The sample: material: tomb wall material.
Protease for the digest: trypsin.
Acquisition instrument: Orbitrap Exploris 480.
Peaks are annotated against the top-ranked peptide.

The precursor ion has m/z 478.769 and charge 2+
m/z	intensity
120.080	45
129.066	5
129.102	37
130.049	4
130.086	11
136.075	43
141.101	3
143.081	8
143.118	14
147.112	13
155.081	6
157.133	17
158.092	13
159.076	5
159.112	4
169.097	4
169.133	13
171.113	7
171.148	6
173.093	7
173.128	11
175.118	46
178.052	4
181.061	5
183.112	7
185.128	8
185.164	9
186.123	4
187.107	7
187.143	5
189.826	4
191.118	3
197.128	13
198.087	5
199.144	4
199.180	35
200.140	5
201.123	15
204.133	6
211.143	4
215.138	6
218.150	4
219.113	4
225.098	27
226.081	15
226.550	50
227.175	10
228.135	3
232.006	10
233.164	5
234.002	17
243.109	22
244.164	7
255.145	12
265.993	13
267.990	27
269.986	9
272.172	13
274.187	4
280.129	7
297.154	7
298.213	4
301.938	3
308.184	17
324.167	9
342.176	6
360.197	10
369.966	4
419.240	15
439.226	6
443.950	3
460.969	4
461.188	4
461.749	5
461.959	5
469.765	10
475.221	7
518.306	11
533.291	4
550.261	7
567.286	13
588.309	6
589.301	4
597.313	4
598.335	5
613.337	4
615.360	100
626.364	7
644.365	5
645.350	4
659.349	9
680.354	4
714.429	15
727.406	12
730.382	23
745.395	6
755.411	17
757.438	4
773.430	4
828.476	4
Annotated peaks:
175.12: y1
272.17: y2
419.24: y3
518.31: y4
615.36: y5
308.18: y5^2+
714.43: y6
828.48: y7
243.11: b2
342.18: b3
439.23: b4
158.09: y1-NH3
255.15: y2-NH3
598.34: y5-NH3
225.10: b2-H2O
226.08: b2-NH3
324.17: b3-H2O
469.77: p-H2O^2+
120.08: F immonium
Hits:
1) QNVPVFPR (0.99)
Bond coverage: 7 of 7
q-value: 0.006
Measured neutral mass: 955.523 Da
Order taken from the database: none